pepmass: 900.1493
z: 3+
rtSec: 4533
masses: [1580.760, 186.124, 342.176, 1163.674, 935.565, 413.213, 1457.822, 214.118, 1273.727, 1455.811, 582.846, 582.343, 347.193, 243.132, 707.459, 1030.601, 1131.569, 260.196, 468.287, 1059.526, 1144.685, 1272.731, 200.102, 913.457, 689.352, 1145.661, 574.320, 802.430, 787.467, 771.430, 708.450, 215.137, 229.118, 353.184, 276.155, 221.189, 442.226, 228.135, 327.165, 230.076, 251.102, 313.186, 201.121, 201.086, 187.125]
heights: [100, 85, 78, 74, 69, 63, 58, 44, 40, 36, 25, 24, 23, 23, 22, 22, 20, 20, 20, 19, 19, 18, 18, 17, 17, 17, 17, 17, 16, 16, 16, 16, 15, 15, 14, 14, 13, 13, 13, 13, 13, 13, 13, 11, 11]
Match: PLRLNLLDLDYELAEQLDNIAEK [probable, 90%]
PTMs: none; Calculated mass: 2697.4225 Da; Error: +1.3 ppm; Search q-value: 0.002; Protein's organism: Homo sapiens; Observed mass: 2697.426 Da
Ions assigned: 1163.674 -> b10; 935.565 -> b8; 582.846 -> b10^2+ isotope; 582.343 -> b10^2+; 347.193 -> y3; 707.459 -> b6; 468.287 -> b8^2+; 1059.526 -> y9; 913.457 -> y8-NH3; 689.352 -> y6; 1145.661 -> b10-H2O; 574.320 -> y5; 802.430 -> y7; 276.155 -> y2; 442.226 -> internal LAEQ

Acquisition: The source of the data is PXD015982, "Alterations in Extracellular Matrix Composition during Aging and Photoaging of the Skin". Sample origin: Homo sapiens. The study examines how intrinsic aging and photoaging change the proteomic composition of the human dermal extracellular matrix. Skin from six donors in two groups (likely young and aged) was sampled at the hip, the inner arm (sun-protected) and the forearm (sun-exposed). Each sample was split into sequential cellular, soluble ECM and insoluble ECM fractions, which were analysed separately. Conditions of this sample: material: skin, inner arm (sun-protected). Protease: trypsin. Instrument used: LTQ Orbitrap Velos.